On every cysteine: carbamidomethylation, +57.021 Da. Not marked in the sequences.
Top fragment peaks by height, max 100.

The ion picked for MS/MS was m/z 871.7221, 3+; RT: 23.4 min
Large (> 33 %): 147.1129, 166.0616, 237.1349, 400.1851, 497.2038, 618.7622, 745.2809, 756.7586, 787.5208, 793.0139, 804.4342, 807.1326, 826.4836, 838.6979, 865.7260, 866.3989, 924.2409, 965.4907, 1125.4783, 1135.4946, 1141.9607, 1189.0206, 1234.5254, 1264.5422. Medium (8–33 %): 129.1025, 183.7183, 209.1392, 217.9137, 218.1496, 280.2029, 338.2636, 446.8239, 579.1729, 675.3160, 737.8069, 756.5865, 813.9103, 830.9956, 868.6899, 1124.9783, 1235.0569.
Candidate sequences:
* VHKECCHGDLLECADDR[Deamidated]ADLAK (0.35)
* anything else (0.65)
Observed mass: 2612.144 Da
Peak assignments: 147.1129 y1; 218.1496 y2; 1135.4946 y10; 1264.5422 y11; 1124.9783 y19++; 1189.0206 y20++; 793.0139 y20+++; 838.6979 y21+++; 237.1349 b2; 618.7622 b10++; 675.3160 b11++; 1141.9607 b19++; 129.1025 y1-H2O; 209.1392 a2; 865.7260 precursor-H2O+++; 1125.4783 y19++ M+1

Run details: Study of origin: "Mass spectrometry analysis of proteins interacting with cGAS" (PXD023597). Organism(s): Homo sapiens. Conditions of this sample: strain: HEK293A; material: cell lysate immunoprecipitate; extract: S-protein agarose pull-down, SDS-PAGE gel slices, trypsin digest. Proteins were digested with trypsin. The instrument in this experiment was LTQ Orbitrap Elite; ions were fragmented by HCD.